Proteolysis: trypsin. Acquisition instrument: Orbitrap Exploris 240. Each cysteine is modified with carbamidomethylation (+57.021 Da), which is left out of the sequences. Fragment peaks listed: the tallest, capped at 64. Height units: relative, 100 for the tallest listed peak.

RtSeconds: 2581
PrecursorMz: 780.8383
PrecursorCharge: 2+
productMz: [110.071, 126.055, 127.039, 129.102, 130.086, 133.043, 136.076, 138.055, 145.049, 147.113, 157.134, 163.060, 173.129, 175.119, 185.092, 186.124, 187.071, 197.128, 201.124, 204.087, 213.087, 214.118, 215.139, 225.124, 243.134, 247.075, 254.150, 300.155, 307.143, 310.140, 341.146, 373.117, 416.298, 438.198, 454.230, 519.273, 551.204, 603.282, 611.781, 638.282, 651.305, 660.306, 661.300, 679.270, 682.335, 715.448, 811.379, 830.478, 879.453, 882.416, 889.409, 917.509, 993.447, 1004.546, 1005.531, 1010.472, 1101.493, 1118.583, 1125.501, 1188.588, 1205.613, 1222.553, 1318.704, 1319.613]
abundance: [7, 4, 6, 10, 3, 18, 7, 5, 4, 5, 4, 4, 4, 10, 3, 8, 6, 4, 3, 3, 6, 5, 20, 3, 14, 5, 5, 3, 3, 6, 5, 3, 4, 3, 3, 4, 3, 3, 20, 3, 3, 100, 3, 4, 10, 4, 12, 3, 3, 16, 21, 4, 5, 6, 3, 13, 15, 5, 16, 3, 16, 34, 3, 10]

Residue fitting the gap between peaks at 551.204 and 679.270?
For a gap of 128.066, the match is glutamine (Q), with residue mass 128.059.

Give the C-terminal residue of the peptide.
Lysine, symbol K.

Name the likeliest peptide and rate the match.
1. EGICPDPLQDECK (0.99)

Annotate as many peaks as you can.
y7 (889.41), immonium C(cam) (133.04), b10 (1125.50), b8 (882.42), y9 (1101.49), b9 (1010.47), y1-H2O (129.10), b2 (187.07), int PDP (310.14), y1 (147.11), b9-NH3 (993.45), y5 (679.27), y1-NH3 (130.09), b3 (300.16), y2 (307.14), int CPD (373.12), y4 (551.20), int DPLQ (454.23)
Probably mixed in: ELPPDQAEYCIAR/2 at m/z 781.37, with y1 (175.12), b2 (243.13), y4 (519.27), y5 (682.34), y6 (811.38), y10 (1222.55), y11 (1319.61)